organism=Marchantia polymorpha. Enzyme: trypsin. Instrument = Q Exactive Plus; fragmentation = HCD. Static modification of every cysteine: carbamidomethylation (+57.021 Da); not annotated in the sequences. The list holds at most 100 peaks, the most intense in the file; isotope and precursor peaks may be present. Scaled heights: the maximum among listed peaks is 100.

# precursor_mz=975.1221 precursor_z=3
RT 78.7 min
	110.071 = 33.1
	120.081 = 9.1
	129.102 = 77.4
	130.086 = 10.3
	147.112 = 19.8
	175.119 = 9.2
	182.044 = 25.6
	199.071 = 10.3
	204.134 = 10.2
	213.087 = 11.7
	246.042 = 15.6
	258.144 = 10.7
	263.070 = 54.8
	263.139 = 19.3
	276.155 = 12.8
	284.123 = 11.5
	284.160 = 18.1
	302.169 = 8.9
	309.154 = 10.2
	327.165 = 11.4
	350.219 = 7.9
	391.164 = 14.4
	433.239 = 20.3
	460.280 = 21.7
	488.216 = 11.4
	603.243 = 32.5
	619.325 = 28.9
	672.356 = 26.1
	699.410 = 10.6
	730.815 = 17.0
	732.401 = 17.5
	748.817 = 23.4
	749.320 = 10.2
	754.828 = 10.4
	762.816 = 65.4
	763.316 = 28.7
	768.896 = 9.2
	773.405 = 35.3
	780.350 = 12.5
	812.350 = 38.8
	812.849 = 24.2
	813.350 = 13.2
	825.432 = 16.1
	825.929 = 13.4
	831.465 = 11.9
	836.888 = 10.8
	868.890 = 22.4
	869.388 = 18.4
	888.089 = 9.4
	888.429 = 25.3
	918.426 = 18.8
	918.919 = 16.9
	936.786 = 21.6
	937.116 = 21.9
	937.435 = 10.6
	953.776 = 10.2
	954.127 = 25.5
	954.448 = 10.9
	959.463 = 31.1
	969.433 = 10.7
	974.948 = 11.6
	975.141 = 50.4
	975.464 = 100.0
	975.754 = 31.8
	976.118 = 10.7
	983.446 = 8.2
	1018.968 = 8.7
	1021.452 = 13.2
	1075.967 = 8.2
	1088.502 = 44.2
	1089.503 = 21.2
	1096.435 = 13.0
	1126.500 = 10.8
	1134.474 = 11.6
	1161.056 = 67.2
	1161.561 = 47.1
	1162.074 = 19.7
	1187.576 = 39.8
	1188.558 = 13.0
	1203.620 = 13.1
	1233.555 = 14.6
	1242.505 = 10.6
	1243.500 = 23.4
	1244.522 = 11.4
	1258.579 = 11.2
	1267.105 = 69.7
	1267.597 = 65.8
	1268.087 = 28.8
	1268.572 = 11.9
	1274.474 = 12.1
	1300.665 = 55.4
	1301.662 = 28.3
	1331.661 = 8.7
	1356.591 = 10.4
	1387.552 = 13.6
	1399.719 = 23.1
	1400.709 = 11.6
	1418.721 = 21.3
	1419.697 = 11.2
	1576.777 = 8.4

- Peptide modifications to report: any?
  Yes, the peptide carries oxidation on M2.

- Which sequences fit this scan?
  1. DM[Oxidation]KPDPSENEDLHVLVEADTPDALEK (near certain)

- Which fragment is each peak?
    147.112 y1
  276.155 y2
  460.280 y4
  672.356 y6
  773.405 y7
  888.429 y8
  959.463 y9
  1088.502 y10
  1187.576 y11
  1300.665 y12
  1399.719 y13
  768.896 y14++
  825.432 y15++
  1161.056 y21++
  1267.105 y23++
  263.070 b2
  391.164 b3
  488.216 b4
  603.243 b5
  1274.474 b11
  1387.552 b12
  762.816 b13++
  812.350 b14++
  868.890 b15++
  918.426 b16++
  1075.967 b19++
  1126.500 b20++
  129.102 y1-H2O
  130.086 y1-NH3
  258.144 y2-H2O
  1258.579 y23-NH3++
  199.071 b2-CH4SO
  327.165 b3-CH4SO
  969.433 precursor-NH3+++
  213.087 PD internal
  284.123 PDA internal
  350.219 LHV internal
  110.071 immonium H
  763.316 b13++ M+1
  812.849 b14++ M+1
  813.350 b14++ M+2
  825.929 y15++ M+1
  869.388 b15++ M+1
  1089.503 y10 M+1
  1161.561 y21++ M+1
  1267.597 y23++ M+1
  1301.662 y12 M+1

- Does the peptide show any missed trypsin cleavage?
  Count: 0.

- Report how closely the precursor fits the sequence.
  Error in ppm: +0.1 (calculated m/z 975.1220).

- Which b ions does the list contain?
  b2, b3, b4, b5, b11, b12, b13, b14, b15, b16, b19 and b20.

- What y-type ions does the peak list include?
  y1, y2, y4, y6, y7, y8, y9, y10, y11, y12, y13, y14, y15, y21 and y23.